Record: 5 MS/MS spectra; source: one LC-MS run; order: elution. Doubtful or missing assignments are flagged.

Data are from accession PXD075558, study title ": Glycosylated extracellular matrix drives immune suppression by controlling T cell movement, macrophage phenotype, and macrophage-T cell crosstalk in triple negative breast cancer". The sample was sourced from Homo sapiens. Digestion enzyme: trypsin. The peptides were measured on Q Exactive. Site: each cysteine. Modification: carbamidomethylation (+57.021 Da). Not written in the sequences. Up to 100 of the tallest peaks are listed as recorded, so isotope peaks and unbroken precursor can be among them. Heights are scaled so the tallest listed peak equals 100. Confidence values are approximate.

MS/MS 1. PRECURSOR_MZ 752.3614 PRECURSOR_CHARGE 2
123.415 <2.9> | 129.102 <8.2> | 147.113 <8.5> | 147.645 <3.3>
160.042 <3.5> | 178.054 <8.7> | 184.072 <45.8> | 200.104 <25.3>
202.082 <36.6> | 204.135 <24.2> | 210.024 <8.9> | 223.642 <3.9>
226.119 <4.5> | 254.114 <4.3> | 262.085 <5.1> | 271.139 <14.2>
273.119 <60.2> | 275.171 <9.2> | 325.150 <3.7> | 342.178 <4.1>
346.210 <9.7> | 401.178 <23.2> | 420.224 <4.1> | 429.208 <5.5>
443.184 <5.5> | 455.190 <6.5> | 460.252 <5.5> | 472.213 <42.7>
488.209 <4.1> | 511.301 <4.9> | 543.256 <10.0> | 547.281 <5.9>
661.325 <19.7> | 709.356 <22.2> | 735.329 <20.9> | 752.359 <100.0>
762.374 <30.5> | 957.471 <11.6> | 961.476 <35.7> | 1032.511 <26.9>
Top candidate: [+43.0058]-SAAQAAAQTNSNAAGK
Confidence in the match: good
Molecular formula: C58H98N22O25; Precursor mass error: +0.6 ppm; Share of listed intensity explained: 81%; Precursor neutral mass: 1502.708 Da
Peak assignments:
129.102  y1-H2O
147.113  y1
184.072  b2-H2O
200.104  internal AQ
202.082  b2
204.135  y2
271.139  internal AAQ
273.119  b3
275.171  y3
342.178  internal AAQA
346.210  y4
401.178  b4
455.190  b5-NH3
460.252  y5
472.213  b5
543.256  b6
547.281  y6
661.325  y7
752.359  p++
762.374  y8
961.476  y10
1032.511  y11

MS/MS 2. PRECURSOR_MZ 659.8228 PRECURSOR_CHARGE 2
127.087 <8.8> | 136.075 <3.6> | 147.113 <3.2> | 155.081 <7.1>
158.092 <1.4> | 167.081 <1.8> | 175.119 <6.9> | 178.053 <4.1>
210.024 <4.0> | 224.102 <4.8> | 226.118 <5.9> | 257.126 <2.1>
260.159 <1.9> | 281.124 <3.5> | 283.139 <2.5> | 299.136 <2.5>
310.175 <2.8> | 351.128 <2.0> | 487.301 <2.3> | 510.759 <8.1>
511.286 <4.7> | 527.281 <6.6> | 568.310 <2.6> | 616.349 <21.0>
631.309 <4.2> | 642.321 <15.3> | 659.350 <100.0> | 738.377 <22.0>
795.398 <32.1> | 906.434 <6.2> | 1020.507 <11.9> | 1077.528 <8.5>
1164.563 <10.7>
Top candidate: GPSGPQGP[+15.9949]GGPP[+15.9949]GPK
Confidence in the match: tentative
Alternative assignments: GPSGPQGP[+15.9949]GGPPGP[+15.9949]K [speculative]
These differ only in where the modification sits.
Precursor neutral mass: 1317.631 Da
Peak assignments for the leading candidate:
127.087  a2
147.113  y1
155.081  b2
224.102  b3-H2O
226.118  internal PQ
281.124  b4-H2O
283.139  internal GPQ
299.136  b4
510.759  y11++
511.286  y5
568.310  y6
631.309  y14++
738.377  y8
795.398  y9
906.434  y10-NH3
1020.507  y11
1077.528  y12
1164.563  y13

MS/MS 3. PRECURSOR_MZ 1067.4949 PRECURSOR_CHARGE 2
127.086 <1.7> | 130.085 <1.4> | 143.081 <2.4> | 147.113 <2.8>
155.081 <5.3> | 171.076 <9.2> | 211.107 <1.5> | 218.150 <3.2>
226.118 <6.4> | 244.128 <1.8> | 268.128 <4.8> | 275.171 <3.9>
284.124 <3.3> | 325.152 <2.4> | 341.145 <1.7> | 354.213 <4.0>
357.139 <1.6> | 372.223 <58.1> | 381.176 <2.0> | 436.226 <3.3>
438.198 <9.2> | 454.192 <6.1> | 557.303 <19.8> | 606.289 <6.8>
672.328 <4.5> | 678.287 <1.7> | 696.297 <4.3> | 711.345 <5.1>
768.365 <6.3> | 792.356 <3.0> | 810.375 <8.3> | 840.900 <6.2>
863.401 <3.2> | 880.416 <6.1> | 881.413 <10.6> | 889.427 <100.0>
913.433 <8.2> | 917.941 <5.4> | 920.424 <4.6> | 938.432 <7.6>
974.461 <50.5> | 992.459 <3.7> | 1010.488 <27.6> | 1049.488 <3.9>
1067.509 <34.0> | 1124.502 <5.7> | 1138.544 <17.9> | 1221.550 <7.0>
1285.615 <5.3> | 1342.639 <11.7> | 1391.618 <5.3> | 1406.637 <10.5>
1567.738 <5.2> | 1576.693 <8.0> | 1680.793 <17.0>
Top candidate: GEP[+15.9949]GPP[+15.9949]GPAGFAGPP[+15.9949]GADGQPGAK
Confidence in the match: fair
Precursor neutral mass: 2132.975 Da
Peak assignments:
127.086  internal GP-CO
130.085  y1-NH3
143.081  internal P[+15.9949]G-CO
147.113  y1
155.081  internal GP
171.076  internal P[+15.9949]G
211.107  internal PP[+15.9949]
218.150  y2
226.118  internal QP
268.128  internal P[+15.9949]GP
275.171  y3
325.152  internal GPP[+15.9949]G
354.213  y4-H2O
357.139  b4
372.223  y4
381.176  internal P[+15.9949]GPP[+15.9949]
438.198  internal P[+15.9949]GPP[+15.9949]G
454.192  b5
557.303  y6
672.328  y7
792.356  b9
840.900  y19++
880.416  y20-H2O++
889.427  y20++
913.433  y10
917.941  y21++
974.461  y22++
1010.488  y11
1124.502  b13
1138.544  y13
1221.550  b14
1285.615  y14
1342.639  y15
1391.618  b16
1567.738  y18
1680.793  y19

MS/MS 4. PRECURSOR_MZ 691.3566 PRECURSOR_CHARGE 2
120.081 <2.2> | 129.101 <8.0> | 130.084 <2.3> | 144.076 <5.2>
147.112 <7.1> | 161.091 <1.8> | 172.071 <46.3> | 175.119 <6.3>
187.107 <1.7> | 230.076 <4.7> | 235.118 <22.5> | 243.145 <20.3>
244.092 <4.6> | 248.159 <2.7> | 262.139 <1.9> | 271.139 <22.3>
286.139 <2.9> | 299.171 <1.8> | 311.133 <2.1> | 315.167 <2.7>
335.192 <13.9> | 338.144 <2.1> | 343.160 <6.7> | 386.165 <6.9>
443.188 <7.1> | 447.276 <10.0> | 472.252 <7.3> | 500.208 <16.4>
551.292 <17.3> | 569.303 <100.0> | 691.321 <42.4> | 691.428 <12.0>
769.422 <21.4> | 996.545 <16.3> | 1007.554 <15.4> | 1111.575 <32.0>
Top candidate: [+43.0058]-GAVDGGLSIPHSTK
Confidence in the match: good
Molecular formula: C58H96N18O21; Precursor mass error: -0.8 ppm; Share of listed intensity explained: 79%; Precursor neutral mass: 1380.699 Da
Peak assignments:
129.101  y1-H2O
130.084  y1-NH3
144.076  a2
147.112  y1
172.071  b2
230.076  internal DGG
235.118  internal PH
243.145  a3
248.159  y2
271.139  b3
286.139  internal AVD
315.167  internal GGLS
335.192  y3
343.160  internal AVDG
386.165  b4
443.188  b5
472.252  y4
500.208  b6
551.292  y5-H2O
569.303  y5
769.422  y7
996.545  y10
1111.575  y11

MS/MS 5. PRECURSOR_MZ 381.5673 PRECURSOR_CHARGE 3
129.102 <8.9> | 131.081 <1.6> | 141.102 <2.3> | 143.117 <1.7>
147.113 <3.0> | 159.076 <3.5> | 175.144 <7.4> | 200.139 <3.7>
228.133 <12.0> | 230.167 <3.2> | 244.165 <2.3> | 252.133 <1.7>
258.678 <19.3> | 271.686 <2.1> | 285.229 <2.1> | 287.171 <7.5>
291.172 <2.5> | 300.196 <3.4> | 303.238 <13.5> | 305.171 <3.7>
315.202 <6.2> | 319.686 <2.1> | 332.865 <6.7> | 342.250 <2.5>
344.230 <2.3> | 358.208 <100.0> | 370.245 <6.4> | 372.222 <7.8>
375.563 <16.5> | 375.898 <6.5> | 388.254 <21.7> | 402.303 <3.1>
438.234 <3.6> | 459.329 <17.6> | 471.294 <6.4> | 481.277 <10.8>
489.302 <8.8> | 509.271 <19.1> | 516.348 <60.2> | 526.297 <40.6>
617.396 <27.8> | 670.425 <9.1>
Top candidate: none found
Precursor neutral mass: 1141.680 Da